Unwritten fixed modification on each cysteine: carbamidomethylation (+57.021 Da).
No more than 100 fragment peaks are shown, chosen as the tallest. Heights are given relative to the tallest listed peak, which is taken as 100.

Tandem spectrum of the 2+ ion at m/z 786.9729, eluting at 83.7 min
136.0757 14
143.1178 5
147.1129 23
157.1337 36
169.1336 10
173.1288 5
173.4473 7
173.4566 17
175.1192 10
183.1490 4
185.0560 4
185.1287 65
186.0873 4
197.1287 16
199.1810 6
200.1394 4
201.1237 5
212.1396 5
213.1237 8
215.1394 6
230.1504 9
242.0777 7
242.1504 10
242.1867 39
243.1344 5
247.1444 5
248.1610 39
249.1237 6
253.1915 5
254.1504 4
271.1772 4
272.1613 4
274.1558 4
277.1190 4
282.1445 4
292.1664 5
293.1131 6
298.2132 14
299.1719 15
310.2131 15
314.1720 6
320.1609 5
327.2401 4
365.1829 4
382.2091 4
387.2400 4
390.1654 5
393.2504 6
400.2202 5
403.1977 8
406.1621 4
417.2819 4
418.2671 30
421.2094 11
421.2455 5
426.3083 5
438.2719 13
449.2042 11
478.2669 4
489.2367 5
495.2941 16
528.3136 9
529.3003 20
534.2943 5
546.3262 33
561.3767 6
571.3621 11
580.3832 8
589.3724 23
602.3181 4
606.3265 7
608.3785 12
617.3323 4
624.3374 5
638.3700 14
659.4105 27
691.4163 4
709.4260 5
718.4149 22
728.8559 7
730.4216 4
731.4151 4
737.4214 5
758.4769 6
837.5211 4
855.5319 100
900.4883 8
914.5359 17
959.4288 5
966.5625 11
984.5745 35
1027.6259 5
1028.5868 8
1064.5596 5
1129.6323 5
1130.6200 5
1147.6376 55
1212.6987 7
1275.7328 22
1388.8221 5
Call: ALIKYEPVIQGITK
Conf.: almost certain, 99%
Competing matches: n/a
PTMs: none | Monoisotopic mass: 1571.9287 Da | Bond coverage: 12 of 13 | Order not shown by the fragments: A1-L2
Peak identities:
136.0757  imm Y
147.1129  y1
157.1337  a2
169.1336  int(PV-CO)
185.1287  b2
186.0873  int(QG)
197.1287  int(PV)
215.1394  int(IT)
230.1504  y2-H2O
242.1504  int(IQ)
242.1867  int(IK)
248.1610  y2
254.1504  int(GIT-H2O)
272.1613  int(GIT)
292.1664  int(KY)
293.1131  int(YE)
298.2132  b3
299.1719  int(IQG)
310.2131  int(PVI)
390.1654  int(YEP)
400.2202  int(QGIT)
403.1977  int(KYE-H2O)
418.2671  y4
421.2094  int(KYE)
426.3083  b4
438.2719  int(PVIQ)
489.2367  int(YEPV)
495.2941  int(PVIQG)
528.3136  y5-H2O
529.3003  y5-NH3
534.2943  int(IKYE)
546.3262  y5
561.3767  a5
571.3621  b5-H2O
589.3724  b5
608.3785  int(PVIQGI)
638.3700  y11^2
659.4105  y6
718.4149  b6
758.4769  y7
837.5211  y8-H2O
855.5319  y8
914.5359  b8
966.5625  y9-H2O
984.5745  y9
1027.6259  b9
1129.6323  y10-H2O
1130.6200  y10-NH3
1147.6376  y10
1212.6987  b11
1275.7328  y11
1388.8221  y12

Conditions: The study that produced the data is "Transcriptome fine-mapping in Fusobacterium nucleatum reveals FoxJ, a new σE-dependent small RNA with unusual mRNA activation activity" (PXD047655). The biological material was derived from Fusobacterium nucleatum subsp. nucleatum ATCC 23726. Protein digestion was performed with trypsin. MS/MS on Orbitrap Fusion, fragmentation by HCD.